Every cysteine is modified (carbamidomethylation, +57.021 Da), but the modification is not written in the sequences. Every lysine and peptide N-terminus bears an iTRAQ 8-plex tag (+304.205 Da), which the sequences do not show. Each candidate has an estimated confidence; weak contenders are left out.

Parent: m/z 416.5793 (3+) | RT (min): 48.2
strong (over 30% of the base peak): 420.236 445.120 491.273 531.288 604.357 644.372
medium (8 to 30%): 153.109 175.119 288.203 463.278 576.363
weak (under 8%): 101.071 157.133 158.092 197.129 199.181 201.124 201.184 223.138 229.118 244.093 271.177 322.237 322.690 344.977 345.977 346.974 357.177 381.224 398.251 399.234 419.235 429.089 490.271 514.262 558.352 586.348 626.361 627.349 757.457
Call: DALLDQIR [almost certain]
Modifications: only the fixed ones
Molecular formula: C47[13C]7H94N15[15N]O17
Calculated mass: 1246.7188 Da
Explained intensity: 76%
Bonds covered: 6 of 7
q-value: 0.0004
Neutral mass: 1246.716 Da
Residues the ladder does not order: D5-Q6
Assignments: y1 175.119, y2 288.203, y4 531.288, y5 644.372, y5 2+ 322.690, y6 757.457, b1 420.236, b2 491.273, b3 604.357, y1-NH3 158.092, y2-NH3 271.177, y3-H2O 398.251, y3-NH3 399.234, y4-NH3 514.262, y5-H2O 626.361, y5-NH3 627.349, b3-H2O 586.348, a2 463.278, a3 576.363, LD-CO internal 201.124, LD internal 229.118, DQ internal 244.093, LDQ internal 357.177, Imm-Q 101.071

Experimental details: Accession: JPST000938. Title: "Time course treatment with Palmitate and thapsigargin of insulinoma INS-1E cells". The sample comes from Rattus rattus. The sample: material: INS-1E insulinoma cells; strain: INS-1E. The protease used was trypsin. Run on LTQ Orbitrap Velos, fragmented with HCD.